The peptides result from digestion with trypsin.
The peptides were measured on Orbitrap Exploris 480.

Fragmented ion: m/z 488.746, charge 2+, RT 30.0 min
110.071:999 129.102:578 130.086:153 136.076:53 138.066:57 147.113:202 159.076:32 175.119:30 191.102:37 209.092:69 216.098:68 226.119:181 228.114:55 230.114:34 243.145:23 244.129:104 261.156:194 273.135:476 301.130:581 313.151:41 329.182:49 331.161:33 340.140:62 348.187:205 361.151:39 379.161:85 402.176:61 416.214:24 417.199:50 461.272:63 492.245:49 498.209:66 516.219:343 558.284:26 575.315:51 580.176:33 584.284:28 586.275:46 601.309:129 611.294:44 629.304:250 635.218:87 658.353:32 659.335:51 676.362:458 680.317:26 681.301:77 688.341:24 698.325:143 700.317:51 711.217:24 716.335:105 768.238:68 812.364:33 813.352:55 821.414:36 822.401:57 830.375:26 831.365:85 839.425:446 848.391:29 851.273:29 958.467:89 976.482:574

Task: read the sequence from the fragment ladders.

Taking the precursor at m/z 488.746 with its charge of 2+, we get a neutral mass of 975.477 Da.

y ions in order from the C-terminus, measured from water plus a proton (19.018):
y1 147.113: +128.095 = K
y2 261.156: +114.043 = N
y3 348.187: +87.031 = S
y4 461.272: +113.085 = L/I
y5 575.315: +114.043 = N
y6 676.362: +101.047 = T
y7 839.425: +163.063 = Y
Taking the last y ion from MH+ leaves 137.06 = H

b series, reading in from the N-terminus, initial value a proton (1.007):
b2 301.130: +300.123 = maybe H + Y, or N + W; order not shown
b3 402.176: +101.046 = T
b4 516.219: +114.043 = N
b5 629.304: +113.085 = L/I
b6 716.335: +87.031 = S
b7 830.375: +114.040 = N
MH+ minus water minus the last b ion: 128.10 = K

The peptide matched here is HYTNLSNK; its mass is calculated as 975.477 Da. Note that the steps do not separate L from I.

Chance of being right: 0.99
Peak identities: y1 (147.113); y2 (261.156); y3 (348.187); y4 (461.272); y5 (575.315); y6 (676.362); y7 (839.425); b2 (301.130); b3 (402.176); b4 (516.219); b5 (629.304); b6 (716.335); b7 (830.375); y1-18 (129.102); y1-17 (130.086); y2-18 (243.145); y2-17 (244.129); y3-17 (331.161); y5-17 (558.284); y6-18 (658.353); y6-17 (659.335); y7-18 (821.414); y7-17 (822.401); b4-18 (498.209); b5-18 (611.294); b6-18 (698.325); b7-18 (812.364); b7-17 (813.352); a2 (273.135); a5 (601.309); a6 (688.341); p (976.482); internal-TN (216.098); internal-TNL (329.182); internal-YTN-18 (361.151); internal-YTN (379.161); internal-TNLS (416.214); internal-YTNL (492.245); imm. H (110.071); imm. Y (136.076)